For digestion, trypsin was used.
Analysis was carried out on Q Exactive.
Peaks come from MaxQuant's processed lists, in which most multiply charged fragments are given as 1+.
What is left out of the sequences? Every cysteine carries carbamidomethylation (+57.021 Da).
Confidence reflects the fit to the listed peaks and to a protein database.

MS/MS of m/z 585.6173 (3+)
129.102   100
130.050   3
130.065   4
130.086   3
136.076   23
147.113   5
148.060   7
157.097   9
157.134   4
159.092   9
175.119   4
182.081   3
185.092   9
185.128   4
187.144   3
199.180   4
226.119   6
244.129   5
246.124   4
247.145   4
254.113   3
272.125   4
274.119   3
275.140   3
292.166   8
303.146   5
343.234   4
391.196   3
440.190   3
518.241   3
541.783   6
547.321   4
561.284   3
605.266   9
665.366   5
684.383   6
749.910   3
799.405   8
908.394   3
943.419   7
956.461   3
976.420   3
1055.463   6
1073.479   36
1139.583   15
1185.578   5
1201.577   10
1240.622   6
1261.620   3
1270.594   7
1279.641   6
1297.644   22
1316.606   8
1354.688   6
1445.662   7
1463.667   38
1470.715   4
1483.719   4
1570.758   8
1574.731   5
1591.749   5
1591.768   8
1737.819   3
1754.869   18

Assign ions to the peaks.
175.119 y1 +R
547.321 y5
684.383 y6 +H
799.405 y7 +D
541.783 y10²⁺ +PSV
1139.583 y11 +G
1240.622 y12 +T
1297.644 y13 +G
1483.719 y14 +W
1570.758 y15 +S
185.092 b2 +SP
272.125 b3 +S
956.461 b10
391.196 y7-H2O²⁺
561.284 y11-H2O²⁺
1279.641 y13-H2O
254.113 b3-H2O
440.190 b4-H2O
157.097 a2
244.129 a3
159.092 immonium W

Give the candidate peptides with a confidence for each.
SPSWGTGPSVDHTLGTR
How sure: confident

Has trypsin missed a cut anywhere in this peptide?
Missed cleavages: none.

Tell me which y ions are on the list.
y1, y5, y6, y7, y10, y11, y12, y13, y14 and y15.

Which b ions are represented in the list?
b2, b3 and b10.

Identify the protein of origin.
MAM and LDL-receptor class A domain-containing protein (NEMVEDRAFT_v1g239043, A7RL31), residues 2405 to 2421.